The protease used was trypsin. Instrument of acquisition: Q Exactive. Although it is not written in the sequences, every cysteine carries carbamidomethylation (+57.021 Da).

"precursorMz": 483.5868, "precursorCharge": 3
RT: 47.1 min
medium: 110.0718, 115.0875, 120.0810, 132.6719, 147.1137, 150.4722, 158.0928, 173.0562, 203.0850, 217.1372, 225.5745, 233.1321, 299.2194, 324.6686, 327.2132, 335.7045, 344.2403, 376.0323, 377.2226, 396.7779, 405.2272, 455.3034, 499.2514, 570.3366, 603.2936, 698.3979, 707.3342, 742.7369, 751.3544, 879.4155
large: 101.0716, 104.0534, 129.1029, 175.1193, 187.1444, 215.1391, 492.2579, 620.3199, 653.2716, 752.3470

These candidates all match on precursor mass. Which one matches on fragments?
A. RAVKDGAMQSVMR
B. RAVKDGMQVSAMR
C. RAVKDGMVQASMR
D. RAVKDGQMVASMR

The peptide is RAVKDGAMQSVMR (A).

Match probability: 99%
Ion assignments:
175.1193: y1 +R
405.2272: y3 +VM
492.2579: y4 +S
620.3199: y5 +Q
751.3544: y6 +M
879.4155: y8 +GA
327.2132: b3 +RAV
455.3034: b4 +K
570.3366: b5 +D
698.3979: b7 +GA
158.0928: y1-NH3
603.2936: y5-NH3
299.2194: a3
101.0716: imm(Q)
104.0534: imm(M)